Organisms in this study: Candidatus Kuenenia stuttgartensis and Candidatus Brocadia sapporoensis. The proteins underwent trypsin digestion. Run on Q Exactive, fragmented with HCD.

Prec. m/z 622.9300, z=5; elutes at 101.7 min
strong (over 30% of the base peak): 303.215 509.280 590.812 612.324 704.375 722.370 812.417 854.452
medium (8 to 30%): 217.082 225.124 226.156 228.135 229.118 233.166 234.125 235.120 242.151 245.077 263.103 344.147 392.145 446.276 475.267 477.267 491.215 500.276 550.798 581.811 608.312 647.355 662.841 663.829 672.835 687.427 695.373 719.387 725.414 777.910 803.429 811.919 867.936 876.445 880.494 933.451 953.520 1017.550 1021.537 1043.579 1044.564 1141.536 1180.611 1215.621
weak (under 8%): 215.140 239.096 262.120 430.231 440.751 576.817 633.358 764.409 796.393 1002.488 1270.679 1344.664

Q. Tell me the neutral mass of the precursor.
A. 3109.614 Da, where the mass equals 5 times (m/z − 1.00728).

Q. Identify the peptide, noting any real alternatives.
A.
1. HPLRPLSTDYINFIVEDFVELHGDKR [high, 99%]

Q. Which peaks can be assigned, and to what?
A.
- 303.22: y2+
- 475.27: y4+
- 612.32: y5+
- 725.41: y6+
- 854.45: y7+
- 953.52: y8+
- 477.27: y8++
- 550.80: y9++
- 1215.62: y10+
- 608.31: y10++
- 1344.66: y11+
- 672.84: y11++
- 722.37: y12++
- 235.12: b2+
- 1017.55: b9+
- 509.28: b9++
- 1180.61: b10+
- 590.81: b10++
- 647.36: b11++
- 704.38: b12++
- 777.91: b13++
- 663.83: y11-H2O++
- 500.28: b9-H2O++
- 581.81: b10-H2O++
- 695.37: b12-H2O++
- 217.08: internal TD
- 228.14: internal IN
- 229.12: internal VE
- 234.13: internal NF-CO
- 245.08: internal ED
- 262.12: internal NF
- 263.10: internal DF
- 344.15: internal VED
- 392.15: internal EDF
- 491.22: internal VEDF

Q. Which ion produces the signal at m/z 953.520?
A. The ion observed at m/z 953.520 is y8+. It represents the last 8 residues (VELHGDKR), charge 1+.

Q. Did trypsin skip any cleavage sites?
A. Uncut after K25; total 1.